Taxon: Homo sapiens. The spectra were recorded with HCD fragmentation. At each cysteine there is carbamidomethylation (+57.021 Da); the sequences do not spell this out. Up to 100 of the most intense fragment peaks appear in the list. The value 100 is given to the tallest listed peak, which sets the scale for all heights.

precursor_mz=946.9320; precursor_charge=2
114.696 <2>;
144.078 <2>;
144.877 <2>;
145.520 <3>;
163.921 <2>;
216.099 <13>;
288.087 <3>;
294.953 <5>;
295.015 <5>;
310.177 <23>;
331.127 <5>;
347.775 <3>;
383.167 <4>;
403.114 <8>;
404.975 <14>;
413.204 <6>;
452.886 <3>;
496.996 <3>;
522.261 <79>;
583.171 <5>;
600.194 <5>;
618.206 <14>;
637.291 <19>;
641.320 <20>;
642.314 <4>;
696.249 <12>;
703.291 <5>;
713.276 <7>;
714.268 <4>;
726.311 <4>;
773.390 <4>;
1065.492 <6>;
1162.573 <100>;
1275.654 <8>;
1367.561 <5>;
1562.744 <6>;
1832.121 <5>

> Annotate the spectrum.
y_2 +YK at 310.18 | y_4 +PD at 522.26 | y_5 +D at 637.29 | y_10 at 1162.57 | y_11 +L at 1275.65 | y_14 +DGD at 1562.74 | b_2 +TN at 216.10 | b_3 +D at 331.13 | b_6 +DGD at 618.21 | b_6-H2O at 600.19 | b_7-H2O at 713.28 | b_7-NH3 at 714.27 | int(DDG) at 288.09 | int(DDGD) at 403.11 | int(DLPS) at 413.20 | int(PSDLID) at 641.32

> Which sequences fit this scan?
TNDDGDLPSDLIDPDYK
Probability correct: 99%
Other candidates: none

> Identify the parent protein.
Protein phosphatase 1 regulatory subunit 27 (PPP1R27, Q86WC6), residues 126 to 142.

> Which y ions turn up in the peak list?
y2, y4, y5, y10, y11 and y14.